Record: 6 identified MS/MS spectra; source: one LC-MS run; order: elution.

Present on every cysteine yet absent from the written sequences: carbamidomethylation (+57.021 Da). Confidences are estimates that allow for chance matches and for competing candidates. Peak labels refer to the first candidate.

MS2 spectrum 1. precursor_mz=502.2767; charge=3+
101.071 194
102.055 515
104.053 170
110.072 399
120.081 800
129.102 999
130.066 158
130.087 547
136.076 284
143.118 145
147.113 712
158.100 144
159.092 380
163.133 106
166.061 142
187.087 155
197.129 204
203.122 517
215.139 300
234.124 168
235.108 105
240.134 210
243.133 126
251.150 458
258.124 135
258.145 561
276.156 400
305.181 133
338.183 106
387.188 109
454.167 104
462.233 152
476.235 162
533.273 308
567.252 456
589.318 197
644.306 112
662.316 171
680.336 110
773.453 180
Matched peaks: 147.113 is y1 +K, 276.156 is y2 +E, 476.235 is y4 +AE, 589.318 is y5 +L, 338.183 is b5(2+), 129.102 is y1-18, 130.087 is y1-17, 258.145 is y2-18, 387.188 is y3-18, 101.071 is a1, 102.055 is Imm-E, 120.081 is Imm-F
Best candidate: QRKFDQLLAEEK [0.90]
Chemical formula: C66H109N19O21
Theoretical neutral mass: 1503.8045 Da

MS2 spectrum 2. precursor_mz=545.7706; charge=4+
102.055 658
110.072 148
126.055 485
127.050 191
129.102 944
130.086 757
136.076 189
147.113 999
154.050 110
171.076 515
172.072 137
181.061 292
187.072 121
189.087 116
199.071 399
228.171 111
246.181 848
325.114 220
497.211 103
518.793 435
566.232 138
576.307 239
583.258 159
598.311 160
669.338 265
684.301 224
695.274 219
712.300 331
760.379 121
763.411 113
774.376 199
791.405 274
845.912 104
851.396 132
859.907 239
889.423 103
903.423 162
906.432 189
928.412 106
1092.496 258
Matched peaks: 147.113 is y1 +K, 246.181 is y2 +V, 518.793 is y9(2+), 576.307 is y10(2+) +D, 669.338 is y12(2+) +GE, 598.311 is y16(3+), 903.423 is b17(2+), 129.102 is y1-18, 130.086 is y1-17, 228.171 is y2-18, 199.071 is b2-18, 583.258 is b6-18, 712.300 is b7-18, 102.055 is a1, 189.087 is a2, 172.072 is int GN, 187.072 is int GE, 136.076 is Imm-Y
Best candidate: ESGNGRELGEDGLRAYTEVK [0.90]
Chemical formula: C90H146N28O35
Theoretical neutral mass: 2179.0505 Da

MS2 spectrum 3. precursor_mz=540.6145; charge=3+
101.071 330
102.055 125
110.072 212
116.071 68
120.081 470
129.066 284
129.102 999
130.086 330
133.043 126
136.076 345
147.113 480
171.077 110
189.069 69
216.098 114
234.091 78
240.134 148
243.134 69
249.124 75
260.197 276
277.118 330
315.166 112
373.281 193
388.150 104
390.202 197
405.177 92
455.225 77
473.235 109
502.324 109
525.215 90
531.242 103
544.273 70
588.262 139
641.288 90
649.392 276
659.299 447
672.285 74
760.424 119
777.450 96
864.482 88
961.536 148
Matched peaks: 147.113 is y1 +K, 260.197 is y2 +L, 373.281 is y3 +L, 502.324 is y4 +E, 649.392 is y5 +F, 777.450 is y6 +Q, 864.482 is y7 +S, 961.536 is y8 +P, 129.066 is b2 +AG, 216.098 is b3 +S, 473.235 is b5 +EK, 544.273 is b6 +A, 659.299 is b7 +D, 129.102 is y1-18, 130.086 is y1-17, 760.424 is y6-17, 455.225 is b5-18, 641.288 is b7-18, 101.071 is a2, 243.134 is int EL, 249.124 is int FE-28, 277.118 is int FE, 315.166 is int KAD, 390.202 is int FEL, 405.177 is int QFE, 102.055 is Imm-E, 120.081 is Imm-F
Best candidate: AGSEKADPSQFELLK [0.99]
Chemical formula: C71H114N18O25
Theoretical neutral mass: 1618.8203 Da

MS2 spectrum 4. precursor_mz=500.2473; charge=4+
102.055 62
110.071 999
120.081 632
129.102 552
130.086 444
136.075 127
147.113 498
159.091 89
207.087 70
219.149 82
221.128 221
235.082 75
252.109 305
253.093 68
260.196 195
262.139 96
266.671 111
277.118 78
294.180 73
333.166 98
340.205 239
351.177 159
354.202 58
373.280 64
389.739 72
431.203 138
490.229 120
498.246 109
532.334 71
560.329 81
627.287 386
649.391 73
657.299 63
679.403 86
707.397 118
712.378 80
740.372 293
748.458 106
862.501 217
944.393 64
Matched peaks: 147.113 is y1 +K, 262.139 is y2 +D, 944.393 is y8, 560.329 is b5, 707.397 is b6 +F, 354.202 is b6(2+), 129.102 is y1-18, 130.086 is y1-17, 532.334 is a5, 679.403 is a6, 253.093 is int DH, 110.071 is Imm-H, 120.081 is Imm-F
Best candidate: KRGFAFVTFDDHDTVDK [0.90]
Chemical formula: C90H132N24O28
Theoretical neutral mass: 1996.9643 Da
Likely interfering peptide: HNVFEILK (2+, m/z 500.28): 252.109 is b2, 260.196 is y2, 351.177 is b3, 373.280 is y3, 498.246 is b4, 627.287 is b5, 649.391 is y5, 740.372 is b6, 748.458 is y6, 862.501 is y7

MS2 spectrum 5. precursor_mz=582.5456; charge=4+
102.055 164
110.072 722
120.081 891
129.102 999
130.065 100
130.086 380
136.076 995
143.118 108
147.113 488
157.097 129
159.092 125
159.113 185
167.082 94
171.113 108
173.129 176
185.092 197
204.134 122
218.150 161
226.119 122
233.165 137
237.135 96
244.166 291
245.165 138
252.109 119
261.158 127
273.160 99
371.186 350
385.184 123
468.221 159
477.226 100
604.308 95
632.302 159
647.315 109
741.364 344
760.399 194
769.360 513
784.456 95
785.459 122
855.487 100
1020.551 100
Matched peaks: 147.113 is y1 +K, 261.158 is y2 +N, 855.487 is y7, 632.302 is b5, 769.360 is b6 +H, 385.184 is b6(2+), 477.226 is b8(2+) +PS, 129.102 is y1-18, 130.086 is y1-17, 468.221 is b8-18(2+), 604.308 is a5, 741.364 is a6, 110.072 is Imm-H, 120.081 is Imm-F
Best candidate: ALRMCHPSVDGFTPRLPMNK [0.90]
Chemical formula: C100H163N31O27S3
Theoretical neutral mass: 2326.1497 Da

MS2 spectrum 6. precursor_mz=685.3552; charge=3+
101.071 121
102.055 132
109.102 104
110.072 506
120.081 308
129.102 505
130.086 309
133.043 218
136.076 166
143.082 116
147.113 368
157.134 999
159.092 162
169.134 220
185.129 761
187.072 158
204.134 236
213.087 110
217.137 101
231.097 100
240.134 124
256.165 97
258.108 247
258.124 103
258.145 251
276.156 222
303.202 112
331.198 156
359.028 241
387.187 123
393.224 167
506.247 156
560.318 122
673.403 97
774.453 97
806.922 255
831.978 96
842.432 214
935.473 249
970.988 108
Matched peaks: 147.113 is y1 +K, 276.156 is y2 +E, 506.247 is y4 +TE, 806.922 is y14(2+), 842.432 is y15(2+) +A, 935.473 is y17(2+) +AD, 970.988 is y18(2+) +A, 185.129 is b2 +LA, 256.165 is b3 +A, 129.102 is y1-18, 130.086 is y1-17, 258.145 is y2-18, 387.187 is y3-18, 157.134 is a2, 143.082 is int AA, 187.072 is int AD, 213.087 is int TE-18, 231.097 is int TE, 258.108 is int AAD, 101.071 is Imm-Q, 102.055 is Imm-E, 120.081 is Imm-F
Best candidate: LAADAGTFLSRAVQFTEEK [0.90]
Chemical formula: C91H144N24O30
Theoretical neutral mass: 2053.0480 Da

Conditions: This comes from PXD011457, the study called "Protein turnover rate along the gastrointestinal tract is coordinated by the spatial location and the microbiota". Organism: Mus musculus. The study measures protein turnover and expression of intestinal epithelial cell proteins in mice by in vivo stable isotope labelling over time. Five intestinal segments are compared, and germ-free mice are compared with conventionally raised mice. Sample conditions: fraction: SAX fraction pH 3. The enzyme used for digestion was trypsin. Fragmentation was done with HCD.